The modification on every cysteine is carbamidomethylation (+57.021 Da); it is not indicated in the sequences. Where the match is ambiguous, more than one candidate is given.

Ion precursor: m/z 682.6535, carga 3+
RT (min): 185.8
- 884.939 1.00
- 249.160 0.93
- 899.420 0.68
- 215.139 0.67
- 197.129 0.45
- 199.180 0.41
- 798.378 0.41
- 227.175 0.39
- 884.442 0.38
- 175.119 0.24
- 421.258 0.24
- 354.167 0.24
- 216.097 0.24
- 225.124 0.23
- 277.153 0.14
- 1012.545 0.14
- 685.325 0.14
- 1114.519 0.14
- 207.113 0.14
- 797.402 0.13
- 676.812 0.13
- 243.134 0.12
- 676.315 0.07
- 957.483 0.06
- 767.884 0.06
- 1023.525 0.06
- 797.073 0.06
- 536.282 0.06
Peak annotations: 175.119 is y1 +R; 421.258 is y3 +FV; 536.282 is y4 +D; 798.378 is y6 +DF; 899.420 is y7 +T; 1114.519 is y9 +SQ; 685.325 is y12++ +PSA; 243.134 is b2 +EI; 676.315 is y12-H2O++; 676.812 is y12-NH3++; 225.124 is b2-H2O; 354.167 is b3-H2O; 215.139 is a2; 216.097 is int SQ
Best hit: EIEASFPSASQTDFDFVR
Certainty: high, 90%
Alternatives: none found
Modified residues: none
Chemical formula: C91H132N22O32
Calculated mass: 2044.9378 Da
Precursor mass error: +0.4 ppm
Cleavages seen: 8 of 17
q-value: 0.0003
From protein: 2-isopropylmalate synthase (leuA, Q88P28)
Residues whose order the peaks leave open: E1-I2, E3-F6, P7-A9, S10-Q11, D13-F14, F16-V17

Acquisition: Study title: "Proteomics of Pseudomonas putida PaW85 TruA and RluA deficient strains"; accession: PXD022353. The material is from Pseudomonas putida KT2440. Recorded for this sample: strain: PaW85 (KT2440 isogenic); material: whole cells; genotype: truA deletion; medium: M9 glucose + casamino acids; time: mid-log phase. For digestion, trypsin was used. MS/MS acquired on LTQ Orbitrap XL.